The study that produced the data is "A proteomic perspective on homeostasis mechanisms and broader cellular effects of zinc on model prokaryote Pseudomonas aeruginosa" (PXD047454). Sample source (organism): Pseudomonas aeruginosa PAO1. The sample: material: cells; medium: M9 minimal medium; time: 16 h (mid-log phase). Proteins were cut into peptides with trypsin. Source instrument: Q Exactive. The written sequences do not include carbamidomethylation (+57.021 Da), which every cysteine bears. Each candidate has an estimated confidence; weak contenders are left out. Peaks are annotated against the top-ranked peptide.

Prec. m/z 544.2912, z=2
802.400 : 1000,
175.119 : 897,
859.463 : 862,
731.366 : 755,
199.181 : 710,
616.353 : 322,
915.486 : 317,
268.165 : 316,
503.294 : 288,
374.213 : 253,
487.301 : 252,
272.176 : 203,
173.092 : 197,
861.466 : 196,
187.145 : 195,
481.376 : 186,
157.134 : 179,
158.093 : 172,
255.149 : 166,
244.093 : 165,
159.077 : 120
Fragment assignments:
m/z 175.119: y1
m/z 374.213: y3
m/z 487.301: y4
m/z 616.353: y5
m/z 731.366: y6
m/z 802.400: y7
m/z 915.486: y8
m/z 173.092: b2
m/z 158.093: y1-NH3
m/z 268.165: b3-H2O
Best hit: ATLADELAQR
How sure: confident, 99%
Molecular formula: C45H78N14O17 | Calculated monoisotopic mass: 1086.5669 Da | Precursor mass error: +0.8 ppm | Explained intensity: 58% | Measured neutral mass: 1086.568 Da | Order not fixed by the main ion series: A1-T2, A8-Q9